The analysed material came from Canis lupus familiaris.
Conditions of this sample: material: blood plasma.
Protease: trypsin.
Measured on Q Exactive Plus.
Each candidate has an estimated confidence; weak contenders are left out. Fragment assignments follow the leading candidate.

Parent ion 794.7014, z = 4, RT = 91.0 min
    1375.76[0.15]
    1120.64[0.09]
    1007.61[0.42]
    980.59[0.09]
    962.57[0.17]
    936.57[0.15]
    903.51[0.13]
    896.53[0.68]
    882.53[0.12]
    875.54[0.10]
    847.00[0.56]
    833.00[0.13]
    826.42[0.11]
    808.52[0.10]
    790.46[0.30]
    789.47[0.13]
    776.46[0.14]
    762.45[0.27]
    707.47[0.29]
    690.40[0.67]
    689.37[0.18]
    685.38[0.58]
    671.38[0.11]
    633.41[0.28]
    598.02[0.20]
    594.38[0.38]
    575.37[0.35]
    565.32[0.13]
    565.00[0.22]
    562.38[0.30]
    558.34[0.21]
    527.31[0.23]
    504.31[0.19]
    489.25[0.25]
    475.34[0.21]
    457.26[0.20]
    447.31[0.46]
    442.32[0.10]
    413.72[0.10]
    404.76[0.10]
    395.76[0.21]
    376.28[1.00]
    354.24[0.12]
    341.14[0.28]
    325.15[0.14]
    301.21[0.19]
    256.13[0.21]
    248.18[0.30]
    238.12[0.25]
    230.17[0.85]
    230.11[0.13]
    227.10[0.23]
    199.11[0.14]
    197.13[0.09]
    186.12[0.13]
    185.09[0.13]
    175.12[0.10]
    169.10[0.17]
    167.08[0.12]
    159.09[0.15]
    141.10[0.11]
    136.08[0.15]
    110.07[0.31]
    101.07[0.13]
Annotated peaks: imm Q = 101.07, imm H = 110.07, int PA-CO = 141.10, imm W = 159.09, int SP-H2O = 167.08, int PA = 169.10, int SP = 185.09, int VP = 197.13, int PE-CO = 199.11, int PE = 227.10, intact tag = 230.17, int PAS-H2O = 238.12, int PAS = 256.13, int PEN = 341.14, y1 = 376.28, b6^2 = 413.72, y2 = 447.31, b8^3 = 457.26, b3 = 489.25, b10^3 = 527.31, y3-NH3 = 558.34, b11^3 = 565.00, y3 = 575.37, b12^3 = 598.02, b8^2 = 685.38, b5 = 689.37, y4 = 690.40, y5 = 789.47, b10^2 = 790.46, b6 = 826.42, b11^2 = 847.00, b12^2 = 896.53, y6 = 903.51
ID: (+229.16)-SGDVTHWK(+229.16)PLLVPASPENVDQAK(+229.16)
How sure: very high
PTMs: a TMT 6/10/11-plex tag on the N-terminus, a TMT 6/10/11-plex tag on K8 and a TMT 6/10/11-plex tag on K23; Calculated mass: 3174.7646 Da; Precursor error: +3.7 ppm; Cleavages seen: 13 of 22; Source protein: Inter-alpha-trypsin inhibitor heavy chain 4 (ITIH4, A0A8C0M760); Residues: 385-407; Specificity: one end was not made by the enzyme; Stretches of unproven order: S1-D3, V4-T5, W7-K8, P9-L10, P13-E17